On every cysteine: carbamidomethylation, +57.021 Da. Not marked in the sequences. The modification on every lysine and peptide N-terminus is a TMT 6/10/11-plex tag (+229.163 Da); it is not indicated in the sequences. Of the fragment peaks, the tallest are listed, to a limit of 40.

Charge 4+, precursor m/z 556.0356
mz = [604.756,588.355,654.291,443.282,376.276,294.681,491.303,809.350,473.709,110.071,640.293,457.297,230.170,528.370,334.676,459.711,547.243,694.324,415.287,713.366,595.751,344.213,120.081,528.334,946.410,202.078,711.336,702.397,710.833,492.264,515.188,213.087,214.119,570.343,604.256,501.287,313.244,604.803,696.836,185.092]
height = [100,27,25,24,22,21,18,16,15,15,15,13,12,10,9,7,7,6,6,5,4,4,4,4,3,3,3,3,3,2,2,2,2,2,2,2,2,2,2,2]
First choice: FDSDDHFDVIVNPDK [secure, 99%]
Modified residues: only the fixed ones; Mass error: +1.3 ppm; Share of listed intensity explained: 74%; Cleavages seen: 12 of 14; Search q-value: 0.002; Source protein: Transcription termination/antitermination protein NusA (nusA, A0A1Z3W725); Residues: 40-54; Residues the ladder does not order: F1-D2, S3-D4
Marked peaks: 376.276: y1, 491.303: y2, 588.355: y3, 294.681: y3^2+, 702.397: y4, 492.264: b2, 694.324: b4, 809.350: b5, 946.410: b6, 473.709: b6^2+, 547.243: b7^2+, 604.756: b8^2+, 654.291: b9^2+, 710.833: b10^2+, 570.343: y3-H2O, 595.751: b8-H2O^2+, 185.092: int PD-CO, 213.087: int PD, 214.119: int VN, 515.188: int DDHF, 110.071: imm. H, 120.081: imm. F, 230.170: cleaved tag, 711.336: b10^2+ M+1

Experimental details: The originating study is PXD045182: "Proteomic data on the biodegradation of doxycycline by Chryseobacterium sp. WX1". The sample was sourced from Chryseobacterium sp. P567. Sample conditions: strain: WX1; material: cells; time: 24 h; medium: doxycycline degradation medium. Digestion was done with trypsin. MS/MS on Orbitrap Exploris 480, fragmentation by HCD.